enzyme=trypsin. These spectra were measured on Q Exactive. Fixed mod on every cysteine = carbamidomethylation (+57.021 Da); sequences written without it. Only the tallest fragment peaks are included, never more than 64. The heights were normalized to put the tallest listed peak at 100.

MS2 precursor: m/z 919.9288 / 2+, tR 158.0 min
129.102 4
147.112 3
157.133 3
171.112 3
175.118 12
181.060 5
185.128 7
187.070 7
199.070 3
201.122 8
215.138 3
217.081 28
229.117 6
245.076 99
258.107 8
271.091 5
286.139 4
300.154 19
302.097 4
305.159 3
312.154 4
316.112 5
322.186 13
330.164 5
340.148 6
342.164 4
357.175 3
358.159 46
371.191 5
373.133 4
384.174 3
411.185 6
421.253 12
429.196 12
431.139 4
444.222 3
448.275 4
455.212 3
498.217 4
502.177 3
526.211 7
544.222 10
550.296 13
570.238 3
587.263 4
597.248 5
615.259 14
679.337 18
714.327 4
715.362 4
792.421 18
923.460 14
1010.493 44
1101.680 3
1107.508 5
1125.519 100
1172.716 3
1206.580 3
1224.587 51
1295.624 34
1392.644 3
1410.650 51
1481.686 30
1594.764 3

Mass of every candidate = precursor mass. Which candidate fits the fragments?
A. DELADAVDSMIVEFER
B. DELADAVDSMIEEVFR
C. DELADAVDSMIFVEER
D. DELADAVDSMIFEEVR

(B)

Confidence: 99%
Fragment annotation: int LA-CO (157.133); int AV (171.112); y(1) (175.118); int LA (185.128); int AD (187.070); a(2) (217.081); b(2) (245.076); int ADA (258.107); int DAV (286.139); y(2)-NH3 (305.159); y(2) (322.186); a(3) (330.164); b(3)-H2O (340.148); int ADAV (357.175); b(3) (358.159); int LADA (371.191); b(4)-H2O (411.185); y(3) (421.253); b(4) (429.196); b(5)-H2O (526.211); b(5) (544.222); y(4) (550.296); a(6) (587.263); b(6)-H2O (597.248); b(6) (615.259); y(5) (679.337); b(7) (714.327); y(6) (792.421); y(7) (923.460); y(8) (1010.493); y(9)-H2O (1107.508); y(9) (1125.519); y(10)-H2O (1206.580); y(10) (1224.587); y(11) (1295.624); y(12)-H2O (1392.644); y(12) (1410.650); y(13) (1481.686); y(14) (1594.764)
Probably mixed in: DIATSNLPAFQLSDIATNLLIVTLSK/3 at m/z 920.18, with y(1) (147.112); b(2) (229.117); b(3) (300.154); y(4) (448.275); b(7) (715.362); y(10) (1101.680); y(11) (1172.716)